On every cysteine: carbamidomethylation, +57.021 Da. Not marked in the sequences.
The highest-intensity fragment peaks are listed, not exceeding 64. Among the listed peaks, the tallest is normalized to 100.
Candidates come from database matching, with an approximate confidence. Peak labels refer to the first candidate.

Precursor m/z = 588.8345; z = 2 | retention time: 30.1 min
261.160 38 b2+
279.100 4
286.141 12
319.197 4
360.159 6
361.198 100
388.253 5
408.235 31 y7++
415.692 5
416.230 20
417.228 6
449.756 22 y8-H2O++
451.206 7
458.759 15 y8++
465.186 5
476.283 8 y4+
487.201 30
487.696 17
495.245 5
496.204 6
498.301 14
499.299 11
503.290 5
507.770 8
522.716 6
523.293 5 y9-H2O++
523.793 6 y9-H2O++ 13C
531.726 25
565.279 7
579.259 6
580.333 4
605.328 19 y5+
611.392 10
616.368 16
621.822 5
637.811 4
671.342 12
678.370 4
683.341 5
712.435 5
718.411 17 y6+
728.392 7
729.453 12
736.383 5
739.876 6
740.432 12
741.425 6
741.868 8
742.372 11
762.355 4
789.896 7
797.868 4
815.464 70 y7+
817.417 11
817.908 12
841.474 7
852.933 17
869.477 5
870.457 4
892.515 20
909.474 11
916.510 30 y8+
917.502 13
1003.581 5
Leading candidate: LFTPLEITSR
Confidence: secure, 99%
Mods: none
Elemental formula: C54H89N13O16
Calculated monoisotopic mass: 1175.6550 Da
Matched intensity: 32%
Cleavages seen: 5 of 9
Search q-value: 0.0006
Taxon: Myxococcus xanthus
Measured neutral mass: 1175.654 Da
Probable second peptide in the scan: VRLELEEPDYEHIFYVTAK (4+), giving y3+ 319.20, b4+ 498.30, b5+ 611.39, b6+ 740.43, b7+ 869.48

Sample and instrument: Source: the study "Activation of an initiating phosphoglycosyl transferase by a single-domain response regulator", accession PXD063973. Sample origin: Myxococcus xanthus DK 1622. The sample: strain: DK1622 background; material: cells. Protease used: trypsin. Note that the data were acquired on Orbitrap Exploris 480 with HCD fragmentation.